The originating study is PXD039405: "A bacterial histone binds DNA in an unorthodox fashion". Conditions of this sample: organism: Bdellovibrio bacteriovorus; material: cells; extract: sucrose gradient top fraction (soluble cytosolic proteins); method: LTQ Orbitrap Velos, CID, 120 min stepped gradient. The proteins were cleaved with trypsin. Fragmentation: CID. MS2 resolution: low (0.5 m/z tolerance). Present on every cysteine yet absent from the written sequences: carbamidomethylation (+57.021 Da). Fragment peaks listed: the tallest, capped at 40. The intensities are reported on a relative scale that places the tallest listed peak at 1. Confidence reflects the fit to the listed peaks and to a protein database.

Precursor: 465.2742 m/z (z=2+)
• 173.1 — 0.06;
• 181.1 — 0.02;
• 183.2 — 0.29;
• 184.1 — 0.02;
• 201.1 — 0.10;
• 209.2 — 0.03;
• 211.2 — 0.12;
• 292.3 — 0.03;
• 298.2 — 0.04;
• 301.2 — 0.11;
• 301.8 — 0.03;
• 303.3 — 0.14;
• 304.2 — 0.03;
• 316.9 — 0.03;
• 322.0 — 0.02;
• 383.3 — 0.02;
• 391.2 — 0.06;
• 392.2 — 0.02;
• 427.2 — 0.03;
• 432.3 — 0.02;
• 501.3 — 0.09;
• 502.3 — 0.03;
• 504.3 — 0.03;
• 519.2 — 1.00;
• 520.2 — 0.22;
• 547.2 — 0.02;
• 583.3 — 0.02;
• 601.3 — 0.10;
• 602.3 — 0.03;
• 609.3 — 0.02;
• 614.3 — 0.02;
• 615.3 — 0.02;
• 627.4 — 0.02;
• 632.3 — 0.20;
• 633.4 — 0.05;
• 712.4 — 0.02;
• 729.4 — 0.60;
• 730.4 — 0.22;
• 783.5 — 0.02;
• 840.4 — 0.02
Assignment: VTPISERK
Match confidence: 99%
Modified residues: none
Theoretical neutral mass: 928.5342 Da
Mass error: -0.4 ppm
Annotated peaks: 303.3 is y(2) | 432.3 is y(3) | 519.2 is y(4) | 632.3 is y(5) | 316.9 is y(5)²⁺ | 729.4 is y(6) | 201.1 is b(2) | 298.2 is b(3) | 627.4 is b(6) | 783.5 is b(7) | 501.3 is y(4)-H2O | 614.3 is y(5)-H2O | 712.4 is y(6)-NH3 | 183.2 is b(2)-H2O | 609.3 is b(6)-H2O | 173.1 is a(2) | 520.2 is y(4) isotope | 633.4 is y(5) isotope | 730.4 is y(6) isotope